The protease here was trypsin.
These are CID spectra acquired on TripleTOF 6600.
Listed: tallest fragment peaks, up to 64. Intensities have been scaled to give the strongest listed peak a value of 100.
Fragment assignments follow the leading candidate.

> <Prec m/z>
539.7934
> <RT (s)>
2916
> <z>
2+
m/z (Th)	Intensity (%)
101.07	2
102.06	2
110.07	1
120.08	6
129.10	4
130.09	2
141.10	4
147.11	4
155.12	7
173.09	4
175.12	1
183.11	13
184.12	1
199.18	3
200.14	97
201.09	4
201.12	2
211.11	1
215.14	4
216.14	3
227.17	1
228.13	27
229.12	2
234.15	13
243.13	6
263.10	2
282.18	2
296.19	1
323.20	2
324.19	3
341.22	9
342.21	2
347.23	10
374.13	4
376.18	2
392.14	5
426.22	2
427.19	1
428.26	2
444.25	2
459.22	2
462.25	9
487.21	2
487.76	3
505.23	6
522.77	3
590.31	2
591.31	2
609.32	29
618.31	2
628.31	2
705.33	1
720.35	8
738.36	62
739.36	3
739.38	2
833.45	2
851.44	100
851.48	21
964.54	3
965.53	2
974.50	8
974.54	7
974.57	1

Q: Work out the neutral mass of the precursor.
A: 1077.572 Da = 2 × (m/z − 1.00728).

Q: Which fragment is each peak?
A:
- y1, 147.11
- y2, 234.15
- y3, 347.23
- y4, 462.25
- y5, 609.32
- y6, 738.36
- y7, 851.44
- y7²⁺, 426.22
- y8, 964.54
- b2, 228.13
- b3, 341.22
- y1-H2O, 129.10
- y1-NH3, 130.09
- y2-H2O, 216.14
- y4-H2O, 444.25
- y5-H2O, 591.31
- y6-H2O, 720.35
- y7-H2O, 833.45
- b2-NH3, 211.11
- b3-H2O, 323.20
- b3-NH3, 324.19
- a2, 200.14
- internal LS-H2O, 183.11
- internal LS, 201.12
- internal LE-CO, 215.14
- internal LL, 227.17
- internal LE, 243.13
- internal FD, 263.10
- internal EFD-H2O, 374.13
- internal FDL, 376.18
- internal EFD, 392.14
- internal LEFD, 505.23
- imm(F), 120.08

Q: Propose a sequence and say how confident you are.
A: NLLEFDLSK - secure, 99%

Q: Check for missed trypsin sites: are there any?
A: Zero.